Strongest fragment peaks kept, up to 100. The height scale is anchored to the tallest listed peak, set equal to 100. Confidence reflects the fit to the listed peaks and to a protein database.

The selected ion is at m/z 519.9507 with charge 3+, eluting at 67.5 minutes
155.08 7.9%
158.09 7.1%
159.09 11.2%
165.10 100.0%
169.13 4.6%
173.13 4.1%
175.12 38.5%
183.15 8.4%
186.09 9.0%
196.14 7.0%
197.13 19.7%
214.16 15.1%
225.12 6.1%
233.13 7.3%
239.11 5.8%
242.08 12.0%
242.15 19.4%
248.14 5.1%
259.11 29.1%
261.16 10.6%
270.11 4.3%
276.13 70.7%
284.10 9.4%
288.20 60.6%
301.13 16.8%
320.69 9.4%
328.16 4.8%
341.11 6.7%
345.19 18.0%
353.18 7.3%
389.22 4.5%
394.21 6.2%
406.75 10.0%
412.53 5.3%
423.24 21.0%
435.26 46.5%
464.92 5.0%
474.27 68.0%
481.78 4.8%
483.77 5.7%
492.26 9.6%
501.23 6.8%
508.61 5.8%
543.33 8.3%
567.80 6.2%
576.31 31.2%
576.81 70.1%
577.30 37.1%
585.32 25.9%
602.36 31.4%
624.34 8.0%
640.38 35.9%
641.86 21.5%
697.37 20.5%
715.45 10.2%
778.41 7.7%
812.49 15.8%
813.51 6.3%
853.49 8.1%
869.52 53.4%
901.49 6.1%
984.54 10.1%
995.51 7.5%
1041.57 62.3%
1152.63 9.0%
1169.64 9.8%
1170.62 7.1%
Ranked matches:
1. FQIQGN[Deamidated]GPLKGEIR [0.99]
Formula: C69H112N20O21 | Bond coverage: 11 of 13 | Protein match: UDP-N-acetylglucosamine 1-carboxyvinyltransferase (murA, Q1LIA4) | Position in protein: 4-17 | Species: Cupriavidus metallidurans | Order not fixed by the main ion series: F1-Q2, G11-E12
Labelled peaks: b_2 276.13; y_11-NH3^2 576.81; y_4 474.27; y_10 1041.57; y_2 288.20; y_8 869.52; y_8^2 435.26; y_1 175.12; y_5 602.36; y_11-H2O^2 576.31; b_2-NH3 259.11; y_11^2 585.32; y_12^2 641.86; y_13-NH3^2 697.37; internal QI 242.15; y_7 812.49; internal QI-CO 214.16; y_6 715.45; y_9 984.54; y_7^2 406.75; y_11 1169.64; internal GP 155.08; y_1-NH3 158.09; y_9-H2O^2 483.77; a_2 248.14; b_3 389.22; internal N[Deamidated]GP 270.11

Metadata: This one is from Cupriavidus metallidurans CH34. Recorded for this sample: medium: Tris-buffered mineral salt medium with sodium gluconate. Protein digestion was performed with trypsin. MS2 spectra: HCD, acquired on Orbitrap Exploris 480.